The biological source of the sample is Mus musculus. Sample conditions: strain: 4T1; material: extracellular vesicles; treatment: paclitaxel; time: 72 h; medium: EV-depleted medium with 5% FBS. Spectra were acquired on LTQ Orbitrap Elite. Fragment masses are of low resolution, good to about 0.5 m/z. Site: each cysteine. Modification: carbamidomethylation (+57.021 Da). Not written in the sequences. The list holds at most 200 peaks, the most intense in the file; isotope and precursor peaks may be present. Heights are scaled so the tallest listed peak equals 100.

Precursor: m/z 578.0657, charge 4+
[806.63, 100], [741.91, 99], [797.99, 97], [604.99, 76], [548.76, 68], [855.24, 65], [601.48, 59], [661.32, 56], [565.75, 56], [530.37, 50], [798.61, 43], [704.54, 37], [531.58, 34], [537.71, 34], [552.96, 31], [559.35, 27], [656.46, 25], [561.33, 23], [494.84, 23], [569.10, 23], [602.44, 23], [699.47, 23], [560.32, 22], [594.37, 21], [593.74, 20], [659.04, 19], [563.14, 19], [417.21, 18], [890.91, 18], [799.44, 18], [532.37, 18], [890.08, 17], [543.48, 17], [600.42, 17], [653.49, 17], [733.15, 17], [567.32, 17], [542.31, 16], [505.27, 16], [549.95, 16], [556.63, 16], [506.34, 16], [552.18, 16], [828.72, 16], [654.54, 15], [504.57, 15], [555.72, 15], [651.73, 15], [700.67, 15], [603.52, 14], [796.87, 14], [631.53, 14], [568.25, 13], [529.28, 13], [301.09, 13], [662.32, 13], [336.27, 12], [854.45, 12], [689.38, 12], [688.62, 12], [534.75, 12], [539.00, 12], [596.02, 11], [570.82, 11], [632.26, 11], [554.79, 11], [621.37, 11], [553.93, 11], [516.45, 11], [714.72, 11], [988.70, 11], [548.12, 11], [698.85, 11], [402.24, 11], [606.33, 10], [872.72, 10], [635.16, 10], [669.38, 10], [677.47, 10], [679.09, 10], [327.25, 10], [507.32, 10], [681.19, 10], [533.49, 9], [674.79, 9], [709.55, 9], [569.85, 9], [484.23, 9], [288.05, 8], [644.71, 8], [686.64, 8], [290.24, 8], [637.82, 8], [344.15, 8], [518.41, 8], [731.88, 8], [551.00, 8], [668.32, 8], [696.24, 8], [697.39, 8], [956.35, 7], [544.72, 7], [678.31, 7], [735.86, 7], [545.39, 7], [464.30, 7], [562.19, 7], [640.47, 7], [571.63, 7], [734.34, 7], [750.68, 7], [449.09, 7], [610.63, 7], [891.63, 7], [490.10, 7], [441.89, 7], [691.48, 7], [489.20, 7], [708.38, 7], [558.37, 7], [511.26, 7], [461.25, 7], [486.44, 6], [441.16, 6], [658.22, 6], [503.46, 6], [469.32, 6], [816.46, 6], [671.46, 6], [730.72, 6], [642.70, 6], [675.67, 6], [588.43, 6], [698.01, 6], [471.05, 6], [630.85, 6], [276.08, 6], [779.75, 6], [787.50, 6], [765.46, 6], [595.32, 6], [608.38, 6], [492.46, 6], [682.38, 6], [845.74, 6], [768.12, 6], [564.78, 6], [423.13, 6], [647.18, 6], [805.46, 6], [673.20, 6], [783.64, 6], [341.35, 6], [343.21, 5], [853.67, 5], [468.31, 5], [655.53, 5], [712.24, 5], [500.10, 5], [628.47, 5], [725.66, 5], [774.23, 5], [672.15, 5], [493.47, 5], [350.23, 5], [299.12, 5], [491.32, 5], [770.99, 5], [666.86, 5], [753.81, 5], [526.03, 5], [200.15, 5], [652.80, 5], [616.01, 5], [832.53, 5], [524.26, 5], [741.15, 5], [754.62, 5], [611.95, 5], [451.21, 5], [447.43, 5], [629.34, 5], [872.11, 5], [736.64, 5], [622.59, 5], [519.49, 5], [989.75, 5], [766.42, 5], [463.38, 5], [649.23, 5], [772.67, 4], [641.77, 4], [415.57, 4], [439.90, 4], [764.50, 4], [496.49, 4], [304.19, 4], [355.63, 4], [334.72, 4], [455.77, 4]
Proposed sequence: AKVTEAVECLLSLKAEYKEK
How sure: 0.99
PTMs: only the fixed ones
Matched intensity: 15%
Bonds covered: 9 of 19
Taxon: Mus musculus
Annotated peaks: b2 200.15, y2 276.08, b3 299.12, b9 2+ or y12 3+ 494.84, b5 529.28, y13 3+ 537.71, y4 567.32, b6 600.42, y10 2+ 604.99, y11 2+ 661.32, b7 699.47, b15-H2O 2+ 798.61, y14 2+ 855.24